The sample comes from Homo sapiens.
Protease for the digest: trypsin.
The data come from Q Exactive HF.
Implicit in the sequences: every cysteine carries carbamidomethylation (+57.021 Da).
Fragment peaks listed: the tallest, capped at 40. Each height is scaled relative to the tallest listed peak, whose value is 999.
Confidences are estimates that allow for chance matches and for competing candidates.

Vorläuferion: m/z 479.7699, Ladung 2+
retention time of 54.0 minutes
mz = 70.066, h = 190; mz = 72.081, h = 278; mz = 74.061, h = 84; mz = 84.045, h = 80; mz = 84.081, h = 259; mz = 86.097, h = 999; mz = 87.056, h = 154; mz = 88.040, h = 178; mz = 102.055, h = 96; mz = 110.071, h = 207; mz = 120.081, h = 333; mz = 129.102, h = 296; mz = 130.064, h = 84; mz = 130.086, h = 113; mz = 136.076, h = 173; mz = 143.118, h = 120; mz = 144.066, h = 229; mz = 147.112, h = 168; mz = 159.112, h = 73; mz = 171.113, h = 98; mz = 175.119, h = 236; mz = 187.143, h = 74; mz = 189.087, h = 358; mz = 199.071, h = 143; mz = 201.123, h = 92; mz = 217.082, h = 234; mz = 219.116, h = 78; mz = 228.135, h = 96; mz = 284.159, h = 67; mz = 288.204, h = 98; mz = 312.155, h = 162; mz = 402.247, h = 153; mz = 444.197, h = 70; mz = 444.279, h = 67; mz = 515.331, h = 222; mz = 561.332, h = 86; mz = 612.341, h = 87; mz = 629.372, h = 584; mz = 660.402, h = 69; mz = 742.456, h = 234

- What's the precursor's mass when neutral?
  The neutral mass is 957.525 Da, from (m/z − 1.00728) × 2.

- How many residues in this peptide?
  Number of residues: 8.

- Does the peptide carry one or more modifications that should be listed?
  None to report.

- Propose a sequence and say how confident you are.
  DTLNLNLR (prob. 99%)

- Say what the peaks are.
  y1+	175.119
y2+	288.204
y3+	402.247
y4+	515.331
y5+	629.372
y6+	742.456
b2+	217.082
y5-NH3+	612.341
b2-H2O+	199.071
b3-H2O+	312.155
a1+	88.040
a2+	189.087
internal LN	228.135
imm T	74.061
imm L/I	86.097
imm N	87.056

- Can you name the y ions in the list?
  y1, y2, y3, y4, y5 and y6.

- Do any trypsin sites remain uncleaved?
  No, none.

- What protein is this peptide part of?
  Complement C4-A (C4A, P0C0L4), residues 487 to 494; number of other genes with the same peptide: 1.

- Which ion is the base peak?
  m/z 86.097 represents imm L/I, namely the immonium ion of leucine or isoleucine.